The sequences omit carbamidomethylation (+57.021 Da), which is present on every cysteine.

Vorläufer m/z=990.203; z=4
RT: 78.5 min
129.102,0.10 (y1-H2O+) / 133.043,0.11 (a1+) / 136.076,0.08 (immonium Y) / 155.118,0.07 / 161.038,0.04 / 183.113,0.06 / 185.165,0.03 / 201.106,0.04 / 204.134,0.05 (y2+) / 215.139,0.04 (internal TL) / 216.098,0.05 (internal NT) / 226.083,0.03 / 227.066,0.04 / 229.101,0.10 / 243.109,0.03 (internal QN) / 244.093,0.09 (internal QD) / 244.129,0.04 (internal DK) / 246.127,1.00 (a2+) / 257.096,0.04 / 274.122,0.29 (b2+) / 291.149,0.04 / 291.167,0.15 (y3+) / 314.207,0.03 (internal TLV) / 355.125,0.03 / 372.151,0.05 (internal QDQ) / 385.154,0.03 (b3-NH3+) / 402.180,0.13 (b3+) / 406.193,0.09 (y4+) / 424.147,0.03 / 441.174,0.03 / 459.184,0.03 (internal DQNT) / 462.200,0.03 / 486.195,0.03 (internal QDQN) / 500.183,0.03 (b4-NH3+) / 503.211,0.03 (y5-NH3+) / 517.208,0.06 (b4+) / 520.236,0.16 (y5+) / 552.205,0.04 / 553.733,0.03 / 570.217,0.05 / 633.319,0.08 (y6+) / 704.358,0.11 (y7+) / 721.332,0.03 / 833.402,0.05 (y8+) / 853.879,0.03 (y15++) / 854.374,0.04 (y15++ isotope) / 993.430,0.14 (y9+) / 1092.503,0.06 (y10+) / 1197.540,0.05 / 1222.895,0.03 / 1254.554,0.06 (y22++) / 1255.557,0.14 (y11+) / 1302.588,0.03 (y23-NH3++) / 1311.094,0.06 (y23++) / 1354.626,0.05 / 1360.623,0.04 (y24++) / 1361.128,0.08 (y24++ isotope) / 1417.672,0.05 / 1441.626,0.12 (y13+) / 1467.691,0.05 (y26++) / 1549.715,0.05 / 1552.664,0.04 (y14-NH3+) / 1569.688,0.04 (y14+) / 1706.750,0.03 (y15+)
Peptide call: CLQDQNTYTLVIDKVNTEDHQGEYVCEALNDSGK at M+1 [more likely than not] or CLQDQN[Deamidated]TYTLVIDKVNTEDHQGEYVCEALNDSGK [less likely]
Either deamidation, or the instrument picked a heavier isotope.
Protein's organism: Homo sapiens

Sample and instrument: Organism: Homo sapiens. Conditions of this sample: clinical group: histologically normal; time: fetal; material: heart; extract: basic reversed-phase peptide fractionation; method: basic reversed-phase fractionation, LTQ Orbitrap Elite; fraction: 18. The protease used was trypsin. The peptide ions were fragmented by HCD.